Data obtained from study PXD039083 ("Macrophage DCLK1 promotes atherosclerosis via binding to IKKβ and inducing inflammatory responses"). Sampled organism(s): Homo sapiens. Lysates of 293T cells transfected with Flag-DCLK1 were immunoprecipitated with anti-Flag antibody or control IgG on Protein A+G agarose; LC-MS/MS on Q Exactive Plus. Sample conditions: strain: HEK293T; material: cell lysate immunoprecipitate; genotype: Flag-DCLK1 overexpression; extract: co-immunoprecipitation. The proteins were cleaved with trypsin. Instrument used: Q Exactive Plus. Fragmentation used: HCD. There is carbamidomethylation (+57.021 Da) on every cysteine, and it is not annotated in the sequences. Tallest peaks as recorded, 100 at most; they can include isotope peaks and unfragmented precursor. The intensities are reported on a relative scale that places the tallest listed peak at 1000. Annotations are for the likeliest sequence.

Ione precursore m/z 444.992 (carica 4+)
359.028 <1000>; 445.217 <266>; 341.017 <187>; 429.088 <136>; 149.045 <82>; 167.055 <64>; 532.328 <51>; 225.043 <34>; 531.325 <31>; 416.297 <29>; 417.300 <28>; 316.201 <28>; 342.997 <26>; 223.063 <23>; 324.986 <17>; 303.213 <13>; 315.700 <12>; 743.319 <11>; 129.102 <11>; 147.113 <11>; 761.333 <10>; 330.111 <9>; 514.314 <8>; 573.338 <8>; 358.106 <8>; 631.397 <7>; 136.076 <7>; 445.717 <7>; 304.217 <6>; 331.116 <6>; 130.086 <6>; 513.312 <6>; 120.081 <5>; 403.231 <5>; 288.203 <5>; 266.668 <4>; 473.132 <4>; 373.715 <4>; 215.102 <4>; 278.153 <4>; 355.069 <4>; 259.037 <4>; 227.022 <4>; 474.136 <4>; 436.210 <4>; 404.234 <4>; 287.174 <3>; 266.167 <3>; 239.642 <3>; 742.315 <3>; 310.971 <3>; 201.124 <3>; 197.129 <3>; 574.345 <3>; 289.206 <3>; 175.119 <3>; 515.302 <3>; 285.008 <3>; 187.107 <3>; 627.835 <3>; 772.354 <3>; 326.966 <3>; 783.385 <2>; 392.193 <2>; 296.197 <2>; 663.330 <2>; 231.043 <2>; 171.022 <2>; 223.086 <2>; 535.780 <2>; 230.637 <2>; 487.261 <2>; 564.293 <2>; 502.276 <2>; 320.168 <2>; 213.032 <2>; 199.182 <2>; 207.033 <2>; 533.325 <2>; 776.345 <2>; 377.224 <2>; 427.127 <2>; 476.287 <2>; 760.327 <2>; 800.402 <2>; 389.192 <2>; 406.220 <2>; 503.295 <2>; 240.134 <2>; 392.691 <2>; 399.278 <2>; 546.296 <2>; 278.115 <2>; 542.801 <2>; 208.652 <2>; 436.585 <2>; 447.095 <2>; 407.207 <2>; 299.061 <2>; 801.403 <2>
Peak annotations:
147.113	y1 +K
278.153	y2 +M
377.224	y3 +V
476.287	y4 +V
573.338	y5 +P
287.174	y5(2+)
546.296	y9(2+)
627.835	y10(2+) +Y
800.402	b7
129.102	y1-H2O
130.086	y1-NH3
320.168	b3-NH3
406.220	b4-H2O
407.207	b4-NH3
783.385	b7-NH3
392.193	b7-NH3(2+)
120.081	F immonium
136.076	Y immonium
392.691	b7-NH3(2+) iso1
574.345	y5 iso1
801.403	b7 iso1
Possible peptides:
  KAHSVYNFEKPVVMK [60%]
Measured neutral mass: 1775.939 Da